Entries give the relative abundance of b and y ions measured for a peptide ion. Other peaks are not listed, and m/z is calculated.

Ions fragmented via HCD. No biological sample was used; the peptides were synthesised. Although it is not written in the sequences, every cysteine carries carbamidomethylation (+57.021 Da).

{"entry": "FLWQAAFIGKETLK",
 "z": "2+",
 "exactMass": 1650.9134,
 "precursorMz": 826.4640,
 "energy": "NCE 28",
 "mzs": [147.113, 260.197, 261.160, 361.245, 447.239, 490.287, 539.319, 575.298, 603.348, 646.335, 646.345, 675.404, 696.388, 696.869, 752.930, 788.488, 864.440, 935.556, 977.524, 1006.593, 1034.546, 1077.630, 1205.689, 1291.683, 1391.768, 1505.815],
 "intensities": [13, 5, 21, 8, 15, 10, 3, 14, 11, 14, 14, 39, 100, 67, 16, 21, 8, 33, 6, 50, 12, 54, 28, 4, 14, 3],
 "ann": ["y1+", "y2+", "b2+", "y3+", "b3+", "y4+", "y10++", "b4+", "y11++", "b5+", "b11++", "y6+", "y12++", "b12++", "y13++", "y7+", "b7+", "y8+", "b8+", "y9+", "b9+", "y10+", "y11+", "b11+", "y12+", "b13+"]}

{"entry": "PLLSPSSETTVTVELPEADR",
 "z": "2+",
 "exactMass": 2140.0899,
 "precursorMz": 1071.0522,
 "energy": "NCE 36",
 "mzs": [175.119, 211.144, 290.146, 324.228, 361.183, 411.260, 508.313, 587.278, 700.362, 811.420, 829.405, 928.473, 1029.521, 1128.589, 1229.637, 1330.685, 1459.728, 1546.760, 1633.792, 1730.844, 1817.876, 1930.960],
 "intensities": [35, 100, 2, 25, 14, 18, 2, 43, 39, 2, 21, 16, 46, 19, 20, 25, 10, 10, 13, 43, 12, 2],
 "ann": ["y1+", "b2+", "y2+", "b3+", "y3+", "b4+", "b5+", "y5+", "y6+", "b8+", "y7+", "y8+", "y9+", "y10+", "y11+", "y12+", "y13+", "y14+", "y15+", "y16+", "y17+", "y18+"]}

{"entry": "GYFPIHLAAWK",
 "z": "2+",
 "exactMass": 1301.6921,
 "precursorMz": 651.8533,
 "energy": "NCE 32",
 "mzs": [147.113, 221.092, 333.192, 363.208, 368.160, 404.229, 419.750, 465.213, 468.277, 475.266, 541.811, 588.350, 623.343, 715.356, 725.409, 828.440, 838.493, 899.477, 935.546, 970.515, 1082.615, 1156.594],
 "intensities": [25, 40, 13, 21, 10, 9, 7, 4, 77, 19, 36, 22, 2, 3, 46, 4, 15, 5, 100, 11, 13, 4],
 "ann": ["y1+", "b2+", "y2+", "y6++", "b3+", "y3+", "y7++", "b4+", "y8++", "y4+", "y9++", "y5+", "y10++", "b6+", "y6+", "b7+", "y7+", "b8+", "y8+", "b9+", "y9+", "b10+"]}

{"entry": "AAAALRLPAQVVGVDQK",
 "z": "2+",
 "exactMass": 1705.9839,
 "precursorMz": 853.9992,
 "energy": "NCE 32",
 "mzs": [143.081, 147.113, 214.119, 275.171, 285.156, 382.742, 390.198, 398.240, 418.261, 482.290, 489.267, 531.825, 546.288, 554.341, 581.359, 609.870, 645.357, 655.383, 659.404, 667.425, 711.925, 716.917, 744.425, 747.444, 764.478, 782.962, 818.481, 835.515, 872.484, 943.521, 963.573, 1040.573, 1062.642, 1153.658, 1161.710, 1218.732, 1309.759, 1317.800, 1422.843, 1432.827, 1493.880, 1560.886],
 "intensities": [13, 36, 22, 92, 19, 1, 74, 8, 2, 47, 16, 36, 90, 41, 4, 12, 42, 2, 3, 38, 3, 2, 13, 4, 4, 5, 3, 21, 3, 3, 63, 21, 54, 7, 62, 33, 3, 33, 2, 100, 2, 11],
 "ann": ["b2+", "y1+", "b3+", "y2+", "b4+", "b8++", "y3+", "b5+", "b9++", "b10++", "y4+", "b11++", "y5+", "b6+", "b12++", "b13++", "y6+", "y12++", "b14++", "b7+", "y13++", "b15++", "y7+", "y14++", "b8+", "y15++", "y16++", "b9+", "y8+", "y9+", "b10+", "y10+", "b11+", "y11+", "b12+", "b13+", "y12+", "b14+", "y13+", "b15+", "y14+", "b16+"]}

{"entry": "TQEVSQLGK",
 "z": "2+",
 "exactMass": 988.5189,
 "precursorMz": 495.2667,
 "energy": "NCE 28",
 "mzs": [147.113, 204.134, 230.114, 317.218, 359.156, 444.743, 445.277, 458.225, 532.309, 631.377, 760.420],
 "intensities": [10, 13, 55, 8, 16, 6, 2, 5, 24, 32, 100],
 "ann": ["y1+", "y2+", "b2+", "y3+", "b3+", "y8++", "y4+", "b4+", "y5+", "y6+", "y7+"]}

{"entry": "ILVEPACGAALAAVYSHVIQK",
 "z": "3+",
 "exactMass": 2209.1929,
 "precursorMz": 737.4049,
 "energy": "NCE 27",
 "mzs": [147.113, 227.175, 244.166, 275.171, 326.244, 356.211, 388.255, 437.743, 455.286, 487.324, 522.795, 552.339, 558.314, 614.856, 624.383, 650.375, 685.893, 711.415, 714.404, 794.419, 829.938, 874.478, 878.464, 911.466, 942.985, 973.547, 982.503, 992.520, 1044.584, 1049.062, 1115.621, 1228.705, 1299.742, 1427.801, 1587.831],
 "intensities": [2, 69, 1, 4, 22, 3, 4, 1, 14, 2, 1, 1, 1, 1, 2, 1, 1, 3, 5, 7, 5, 8, 100, 1, 25, 4, 2, 29, 6, 2, 6, 3, 3, 1, 1],
 "ann": ["y1+", "b2+", "y4++", "y2+", "b3+", "y6++", "y3+", "y7++", "b4+", "y4+", "y9++", "b5+", "y10++", "y11++", "y5+", "y12++", "y13++", "y6+", "y14++", "y15++", "y16++", "y7+", "y17++", "b9+", "y18++", "y8+", "b10+", "y19++", "y9+", "y20++", "y10+", "y11+", "y12+", "y14+", "y15+"]}

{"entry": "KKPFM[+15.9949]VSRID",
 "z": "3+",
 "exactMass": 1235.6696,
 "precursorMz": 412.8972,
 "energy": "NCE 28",
 "mzs": [129.102, 134.045, 245.635, 247.129, 251.163, 257.197, 295.169, 324.681, 368.687, 374.215, 403.230, 442.221, 490.262, 490.747, 495.781, 501.318, 552.323, 554.795, 589.330, 648.354, 736.366, 883.434, 980.487],
 "intensities": [14, 7, 1, 2, 1, 2, 5, 4, 7, 4, 11, 2, 100, 29, 2, 3, 1, 59, 92, 2, 8, 3, 2],
 "ann": ["b2++", "y1+", "y4++", "y2+", "b4++", "b2+", "y5++", "b5++", "y6++", "b6++", "y3+", "y7++", "y4+", "y8++", "b8++", "b4+", "b9++", "y9++", "y5+", "b5+", "y6+", "y7+", "y8+"]}

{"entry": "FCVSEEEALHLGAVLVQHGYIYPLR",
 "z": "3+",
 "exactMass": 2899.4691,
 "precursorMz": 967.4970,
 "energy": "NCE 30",
 "mzs": [175.119, 308.106, 385.256, 407.175, 509.777, 548.319, 661.403, 679.883, 722.332, 793.446, 824.466, 849.988, 881.488, 918.518, 975.060, 1010.578, 1018.547, 1075.099, 1139.621, 1146.605, 1245.674, 1247.658, 1297.192, 1358.758, 1585.885],
 "intensities": [18, 100, 21, 19, 26, 15, 5, 3, 6, 6, 13, 10, 66, 28, 11, 6, 39, 11, 6, 33, 21, 42, 19, 17, 21],
 "ann": ["y1+", "b2+", "y3+", "b3+", "y8++", "y4+", "y5+", "y11++", "b13++", "y14++", "y6+", "y15++", "y7+", "y16++", "y17++", "y18++", "y8+", "y19++", "y20++", "y9+", "y10+", "y22++", "y23++", "y11+", "y14+"]}

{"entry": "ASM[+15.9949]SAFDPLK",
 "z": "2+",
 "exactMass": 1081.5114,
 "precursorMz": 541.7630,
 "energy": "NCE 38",
 "mzs": [147.113, 159.076, 260.197, 306.112, 310.176, 357.250, 393.144, 462.728, 464.181, 472.277, 506.244, 611.249, 619.345, 690.382, 726.276, 777.414, 924.450, 1011.482],
 "intensities": [26, 10, 13, 5, 1, 100, 2, 1, 1, 13, 1, 1, 12, 11, 1, 24, 1, 1],
 "ann": ["y1+", "b2+", "y2+", "b3+", "y5++", "y3+", "b4+", "y8++", "b5+", "y4+", "y9++", "b6+", "y5+", "y6+", "b7+", "y7+", "y8+", "y9+"]}

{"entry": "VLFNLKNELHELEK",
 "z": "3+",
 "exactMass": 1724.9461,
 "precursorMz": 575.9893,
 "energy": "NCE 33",
 "mzs": [147.113, 213.160, 276.155, 328.174, 384.716, 389.239, 506.259, 518.282, 570.306, 587.355, 626.848, 655.341, 669.364, 683.870, 757.404, 768.425, 790.428, 813.946, 897.468, 958.536, 1011.511, 1139.605, 1252.690],
 "intensities": [35, 44, 15, 10, 6, 16, 8, 17, 25, 4, 23, 31, 6, 33, 100, 13, 4, 33, 10, 4, 36, 13, 5],
 "ann": ["y1+", "b2+", "y2+", "y5++", "y6++", "y3+", "y8++", "y4+", "y9++", "b5+", "y10++", "y5+", "b11++", "y11++", "y12++", "y6+", "b13++", "y13++", "y7+", "b8+", "y8+", "y9+", "y10+"]}